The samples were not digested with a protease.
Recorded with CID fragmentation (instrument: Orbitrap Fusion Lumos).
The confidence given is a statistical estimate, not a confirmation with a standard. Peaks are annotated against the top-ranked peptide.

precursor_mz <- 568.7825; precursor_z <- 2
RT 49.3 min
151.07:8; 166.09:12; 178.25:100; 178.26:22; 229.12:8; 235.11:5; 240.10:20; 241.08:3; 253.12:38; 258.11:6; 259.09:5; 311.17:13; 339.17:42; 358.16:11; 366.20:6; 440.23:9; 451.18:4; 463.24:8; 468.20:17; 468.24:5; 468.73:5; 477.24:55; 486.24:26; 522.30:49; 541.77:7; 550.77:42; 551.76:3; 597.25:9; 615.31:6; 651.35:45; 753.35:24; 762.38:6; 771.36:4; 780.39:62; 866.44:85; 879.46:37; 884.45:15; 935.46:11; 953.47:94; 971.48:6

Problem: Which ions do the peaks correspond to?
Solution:
ion	m/z
y1	166.09
internal-VE	229.12
y2-H2O	235.11
b2-H2O	240.10
b2-NH3	241.08
y2	253.12
b2	258.11
internal-EE	259.09
b3-H2O	339.17
internal-VEE	358.16
y3	366.20
y7²⁺	440.23
b8-H2O²⁺	477.24
b8²⁺	486.24
y4	522.30
b5-H2O	597.25
y5	651.35
b6-H2O	753.35
y6-H2O	762.38
b6	771.36
y6	780.39
b7-H2O	866.44
y7	879.46
b7	884.45
b8-H2O	953.47
b8	971.48

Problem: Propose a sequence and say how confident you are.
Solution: EQVEERLSF [99%]